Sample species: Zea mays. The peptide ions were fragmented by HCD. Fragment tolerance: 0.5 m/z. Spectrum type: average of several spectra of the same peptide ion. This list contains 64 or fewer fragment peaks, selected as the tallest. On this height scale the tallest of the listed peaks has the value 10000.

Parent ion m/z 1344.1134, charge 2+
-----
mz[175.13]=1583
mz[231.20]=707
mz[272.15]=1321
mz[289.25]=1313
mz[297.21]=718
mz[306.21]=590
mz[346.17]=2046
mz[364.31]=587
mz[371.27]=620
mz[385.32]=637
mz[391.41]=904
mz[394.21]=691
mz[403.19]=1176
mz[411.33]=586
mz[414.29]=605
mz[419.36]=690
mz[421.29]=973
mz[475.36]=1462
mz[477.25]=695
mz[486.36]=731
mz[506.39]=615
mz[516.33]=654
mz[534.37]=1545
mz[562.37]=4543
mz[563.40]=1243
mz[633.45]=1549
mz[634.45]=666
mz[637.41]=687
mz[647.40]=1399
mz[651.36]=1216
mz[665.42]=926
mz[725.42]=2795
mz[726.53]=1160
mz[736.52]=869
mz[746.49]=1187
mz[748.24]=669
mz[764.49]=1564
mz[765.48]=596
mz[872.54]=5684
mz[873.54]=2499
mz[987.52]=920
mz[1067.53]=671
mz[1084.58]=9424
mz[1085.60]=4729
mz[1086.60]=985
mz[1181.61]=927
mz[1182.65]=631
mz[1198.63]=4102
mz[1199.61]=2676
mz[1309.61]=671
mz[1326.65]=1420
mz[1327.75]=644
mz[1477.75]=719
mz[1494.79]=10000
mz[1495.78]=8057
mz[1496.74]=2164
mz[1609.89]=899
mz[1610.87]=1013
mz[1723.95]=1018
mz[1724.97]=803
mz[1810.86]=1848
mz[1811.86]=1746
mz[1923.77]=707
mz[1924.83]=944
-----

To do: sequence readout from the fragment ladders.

Converting the precursor at m/z 1344.1134 (2+) to neutral mass gives 2686.212 Da.

Reading the y ions from the C-terminus, with water plus a proton (19.018) as the start:
y1 175.13: +156.11 = R
y2 289.25: +114.12 = N
y3 475.36: +186.11 = W
y4 562.37: +87.01 = S
y5 725.42: +163.05 = Y
y6 872.54: +147.12 = F
y7 987.52: +114.98 = D
y8 1084.58: +97.06 = P
y9 1198.63: +114.05 = N
y10 1326.65: +128.02 = K/Q
y12 1494.79: +168.14 = maybe A + P; order not shown
y13 1609.89: +115.10 = D
y14 1723.95: +114.06 = N
y15 1810.86: +86.91 = S
From the last y ion to the intact peptide (MH+): 876.36 = a gap of unknown composition

Here is the b series, read from the N-terminus and starting from a proton (1.007):
b2 231.20: +230.19 = maybe D + D, or E + T, or M + V; order not shown
b3 346.17: +114.97 = D
b? 651.36: +305.19 = a gap of unknown composition
b? 764.49: +113.13 = L/I

From b 764.49, y 1810.86 and the neutral mass: 112.88 = L/I

So far the sequence reads (230.19 Da)D(305.19 Da)LLSND(168.14 Da)(K/Q)NPDFYSWNR, with masses in place of the unread parts. L is written for L/I.

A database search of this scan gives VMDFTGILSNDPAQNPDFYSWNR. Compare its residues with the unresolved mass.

- VM: calculated 230.109, observed 230.19
- FTG: calculated 305.138, observed 305.19
- PA: calculated 168.090, observed 168.14
Calculated mass 2686.212 Da; observed 2686.212 Da.

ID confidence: 99%
Ion assignments: y12 1494.79, y8 1084.58, y12 13C 1495.78, y6 872.54, y8 13C 1085.60, y4 562.37, y9 1198.63, y5 725.42, y9 13C 1199.61, y6 13C 873.54, b3 346.17, y15 1810.86, y15 13C 1811.86, y1 175.13, b7 764.49, b6-H2O 633.45, y3 475.36, y10 1326.65, y2-NH3 272.15, y2 289.25, y4 13C 563.40, b6 651.36, b7-H2O 746.49, y5 13C 726.53, y14 1723.95, y13 13C 1610.87, y9-NH3 1181.61, y7 987.52, y13 1609.89, a7 736.52, y14 13C 1724.97, y12-NH3 1477.75, b2 231.20, y8-NH3 1067.53, y10-NH3 1309.61, y12++ 748.24, b6-H2O 13C 634.45, y10 13C 1327.75, y9-NH3 13C 1182.65, b7 13C 765.48